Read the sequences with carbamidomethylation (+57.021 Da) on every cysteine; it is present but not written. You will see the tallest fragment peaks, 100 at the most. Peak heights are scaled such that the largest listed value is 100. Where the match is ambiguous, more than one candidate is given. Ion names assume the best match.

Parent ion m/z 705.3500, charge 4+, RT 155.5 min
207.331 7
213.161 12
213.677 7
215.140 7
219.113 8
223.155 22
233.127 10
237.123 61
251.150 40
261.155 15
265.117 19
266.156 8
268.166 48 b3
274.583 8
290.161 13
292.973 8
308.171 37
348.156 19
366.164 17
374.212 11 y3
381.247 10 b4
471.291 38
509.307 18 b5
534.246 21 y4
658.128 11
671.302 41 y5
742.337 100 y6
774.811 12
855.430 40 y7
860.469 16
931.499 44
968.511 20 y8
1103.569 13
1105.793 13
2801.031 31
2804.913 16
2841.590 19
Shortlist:
#1 PAVLQVECHPYLAQ[Deamidated]NELIAHCQAR, probability 45%
#2 PAVLQVECHPYLAQN[Deamidated]ELIAHCQAR, probability 40%
Same sequence; the site is what is uncertain.
Protein: Aldo-keto reductase family 1 member A1 (AKR1A1, P14550); Position in protein: 180-203; Observed mass: 2817.371 Da

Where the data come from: The sample material stems from Homo sapiens. Cleaved with trypsin. Dissociation method: HCD.